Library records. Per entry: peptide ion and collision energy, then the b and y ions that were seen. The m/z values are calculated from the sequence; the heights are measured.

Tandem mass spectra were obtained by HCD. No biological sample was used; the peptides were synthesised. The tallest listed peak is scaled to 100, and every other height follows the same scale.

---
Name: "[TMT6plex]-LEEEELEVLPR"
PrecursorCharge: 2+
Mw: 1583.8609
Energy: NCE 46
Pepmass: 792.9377
mzs: [175.119, 272.172, 343.254, 385.256, 472.297, 484.324, 601.339, 613.367, 726.451, 730.382, 855.493, 859.425, 972.509, 984.536, 1101.551, 1113.579, 1200.620, 1242.621]
intensities: [53, 63, 38, 14, 41, 31, 37, 5, 12, 53, 6, 100, 28, 5, 21, 4, 1, 2]
ion: ["y1", "y2", "b1", "y3", "b2", "y4", "b3", "y5", "y6", "b4", "y7", "b5", "b6", "y8", "b7", "y9", "b8", "y10"]

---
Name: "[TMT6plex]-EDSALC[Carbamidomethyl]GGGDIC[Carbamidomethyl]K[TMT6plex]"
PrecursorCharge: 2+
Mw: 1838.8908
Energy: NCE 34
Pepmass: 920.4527
mzs: [359.213, 376.276, 474.240, 536.306, 561.272, 632.309, 649.390, 745.393, 764.417, 821.439, 878.460, 905.424, 935.482, 962.445, 1019.467, 1076.488, 1095.512, 1191.515, 1208.596, 1279.634, 1304.599, 1366.666, 1481.693]
intensities: [36, 40, 100, 46, 33, 60, 64, 41, 6, 8, 15, 18, 31, 5, 5, 3, 24, 24, 9, 4, 5, 9, 3]
ion: ["b1", "y1", "b2", "y2", "b3", "b4", "y3", "b5", "y4", "y5", "y6", "b6", "y7", "b7", "b8", "b9", "y8", "b10", "y9", "y10", "b11", "y11", "y12"]

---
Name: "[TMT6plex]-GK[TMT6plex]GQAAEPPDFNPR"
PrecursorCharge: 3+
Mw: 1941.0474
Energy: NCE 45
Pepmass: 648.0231
mzs: [175.119, 272.172, 287.192, 322.728, 351.239, 373.185, 386.215, 415.268, 421.711, 450.787, 486.306, 533.283, 550.827, 599.353, 648.310, 701.471, 705.393, 745.363, 829.530, 842.416, 900.567, 1042.495, 1100.646, 1113.532, 1298.612]
intensities: [20, 38, 6, 3, 5, 2, 5, 48, 2, 37, 30, 100, 36, 7, 13, 3, 6, 22, 11, 61, 13, 4, 10, 3, 4]
ion: ["y1", "y2", "b1", "b2(2+)", "b3(2+)", "y6(2+)", "y3", "b4(2+)", "y7(2+)", "b5(2+)", "b6(2+)", "y4", "b7(2+)", "b8(2+)", "y5", "b3", "b10(2+)", "y6", "b4", "y7", "b5", "y9", "b7", "y10", "y12"]

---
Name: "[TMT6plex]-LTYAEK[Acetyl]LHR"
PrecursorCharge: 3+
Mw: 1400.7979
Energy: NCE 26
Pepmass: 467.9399
mzs: [156.593, 175.119, 213.135, 298.187, 312.178, 343.254, 362.709, 398.227, 425.262, 444.302, 479.759, 489.279, 530.283, 595.367, 607.365, 614.350, 678.402, 724.410, 795.447, 807.445, 977.551, 1090.635]
intensities: [19, 67, 20, 43, 100, 14, 19, 24, 93, 71, 3, 7, 1, 43, 62, 6, 33, 30, 11, 17, 9, 4]
ion: ["y2(2+)", "y1", "y3(2+)", "y4(2+)", "y2", "b1", "y5(2+)", "y6(2+)", "y3", "b2", "y7(2+)", "b6(2+)", "y8(2+)", "y4", "b3", "b8(2+)", "b4", "y5", "y6", "b5", "b6", "b7"]

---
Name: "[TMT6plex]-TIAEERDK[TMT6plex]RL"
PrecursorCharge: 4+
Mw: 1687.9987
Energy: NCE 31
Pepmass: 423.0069
mzs: [306.201, 323.234, 331.218, 349.215, 380.748, 415.909, 444.302, 467.942, 515.339, 522.780, 644.382]
intensities: [9, 52, 8, 100, 3, 1, 11, 1, 5, 26, 13]
ion: ["y5(3+)", "y3(2+)", "b1", "y6(3+)", "y4(2+)", "y8(3+)", "b2", "b8(3+)", "b3", "b7(2+)", "b4"]

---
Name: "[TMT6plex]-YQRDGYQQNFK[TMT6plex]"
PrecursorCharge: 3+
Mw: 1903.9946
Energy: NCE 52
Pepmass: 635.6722
mzs: [339.200, 376.276, 393.234, 396.714, 425.224, 506.756, 521.292, 523.344, 557.298, 570.785, 634.815, 637.387, 677.393, 765.446, 792.420, 849.442, 1012.505, 1140.564]
intensities: [6, 87, 100, 22, 8, 3, 56, 26, 8, 7, 2, 11, 5, 3, 5, 2, 5, 3]
ion: ["b3(2+)", "y1", "b1", "b4(2+)", "b5(2+)", "b6(2+)", "b2", "y2", "y7(2+)", "b7(2+)", "b8(2+)", "y3", "b3", "y4", "b4", "b5", "b6", "b7"]

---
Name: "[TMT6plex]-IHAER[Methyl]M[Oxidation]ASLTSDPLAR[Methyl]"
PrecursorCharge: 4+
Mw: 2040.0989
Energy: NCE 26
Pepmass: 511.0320
mzs: [189.135, 235.658, 240.660, 260.172, 293.171, 336.687, 343.254, 356.866, 373.256, 385.876, 387.211, 423.571, 457.254, 470.309, 486.264, 499.276, 524.607, 534.795, 578.311, 585.336, 634.853, 672.367, 685.377, 728.893, 745.885, 773.415, 781.404, 786.406]
intensities: [4, 64, 2, 11, 6, 2, 2, 2, 16, 19, 3, 12, 23, 100, 3, 2, 24, 3, 31, 18, 62, 25, 20, 9, 1, 9, 1, 35]
ion: ["y1", "y4(2+)", "b2(2+)", "y2", "y5(2+)", "y6(2+)", "b1", "b7(3+)", "y3", "b8(3+)", "y7(2+)", "b9(3+)", "b10(3+)", "y4", "b11(3+)", "b6(2+)", "b12(3+)", "b7(2+)", "b8(2+)", "y5", "b9(2+)", "y6", "b10(2+)", "b11(2+)", "y13(2+)", "y7", "y14(2+)", "b12(2+)"]